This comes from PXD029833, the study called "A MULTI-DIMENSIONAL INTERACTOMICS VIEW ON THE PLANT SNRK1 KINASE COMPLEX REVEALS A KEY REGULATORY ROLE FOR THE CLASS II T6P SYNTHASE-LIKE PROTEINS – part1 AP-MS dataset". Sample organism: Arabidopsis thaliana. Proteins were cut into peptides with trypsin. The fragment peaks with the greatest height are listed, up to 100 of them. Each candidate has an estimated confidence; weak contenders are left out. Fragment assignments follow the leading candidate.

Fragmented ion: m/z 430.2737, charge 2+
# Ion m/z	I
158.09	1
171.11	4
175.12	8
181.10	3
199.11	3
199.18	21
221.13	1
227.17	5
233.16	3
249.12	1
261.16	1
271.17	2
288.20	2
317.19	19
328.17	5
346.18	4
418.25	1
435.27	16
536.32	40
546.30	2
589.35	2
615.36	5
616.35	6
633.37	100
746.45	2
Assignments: {"175.12": "y1", "288.20": "y2", "435.27": "y3", "536.32": "y4", "633.37": "y5", "317.19": "y5^2+", "746.45": "y6", "227.17": "b2", "158.09": "y1-NH3", "271.17": "y2-NH3", "418.25": "y3-NH3", "615.36": "y5-H2O", "616.35": "y5-NH3", "199.18": "a2", "171.11": "int. PT-CO", "181.10": "int. PT-H2O", "199.11": "int. PT", "221.13": "int. TF-CO", "249.12": "int. TF", "328.17": "int. PTF-H2O", "346.18": "int. PTF"}
Likeliest peptide: ILPTFLR
Match confidence: very high, 99%
Other contenders: none
Mods: none
Explained intensity: 97%
Cleavages seen: 6 of 6
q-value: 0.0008
Precursor neutral mass: 858.533 Da
Peptide ends: one end was not made by the enzyme
Order not shown by the fragments: none